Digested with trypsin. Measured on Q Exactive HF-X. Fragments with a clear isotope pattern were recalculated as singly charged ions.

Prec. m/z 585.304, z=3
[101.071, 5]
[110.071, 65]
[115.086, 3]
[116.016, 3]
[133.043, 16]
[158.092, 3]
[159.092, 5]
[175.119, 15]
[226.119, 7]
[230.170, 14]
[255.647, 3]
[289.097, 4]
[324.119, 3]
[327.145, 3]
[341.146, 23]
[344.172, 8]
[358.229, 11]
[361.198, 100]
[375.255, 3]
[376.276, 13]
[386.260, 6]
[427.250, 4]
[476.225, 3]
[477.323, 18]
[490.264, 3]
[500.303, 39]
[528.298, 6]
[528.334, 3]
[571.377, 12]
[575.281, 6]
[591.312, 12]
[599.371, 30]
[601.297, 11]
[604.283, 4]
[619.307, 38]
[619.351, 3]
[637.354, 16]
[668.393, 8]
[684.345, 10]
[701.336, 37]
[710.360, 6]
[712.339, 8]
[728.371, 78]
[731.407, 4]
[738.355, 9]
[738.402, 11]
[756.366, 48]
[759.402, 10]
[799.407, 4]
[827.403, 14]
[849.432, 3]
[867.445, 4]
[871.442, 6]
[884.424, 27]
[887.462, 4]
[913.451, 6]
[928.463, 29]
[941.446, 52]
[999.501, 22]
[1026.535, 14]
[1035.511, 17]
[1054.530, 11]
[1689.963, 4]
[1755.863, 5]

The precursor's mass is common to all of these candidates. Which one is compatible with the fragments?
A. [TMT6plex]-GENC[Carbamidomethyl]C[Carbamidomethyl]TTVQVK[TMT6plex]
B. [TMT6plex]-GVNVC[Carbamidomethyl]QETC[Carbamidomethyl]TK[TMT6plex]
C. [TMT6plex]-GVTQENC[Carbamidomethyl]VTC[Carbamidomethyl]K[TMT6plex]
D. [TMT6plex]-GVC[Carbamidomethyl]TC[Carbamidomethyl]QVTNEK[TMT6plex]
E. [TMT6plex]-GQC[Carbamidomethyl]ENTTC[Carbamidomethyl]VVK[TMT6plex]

Answer: B ([TMT6plex]-GVNVC[Carbamidomethyl]QETC[Carbamidomethyl]TK[TMT6plex]). b and y ions matched to peaks: 1 for A, 10 for B, 3 for C, 3 for D and 2 for E.

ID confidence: 99%
What each peak is:
ion	m/z
Q immonium	101.071
C(cam) immonium	133.043
cleaved tag	230.170
y1	376.276
b2	386.260
y2	477.323
b3	500.303
a4	571.377
b4	599.371
y3	637.354
a5	731.407
y4	738.402
b5	759.402
y5-18	849.432
y5	867.445
b6	887.462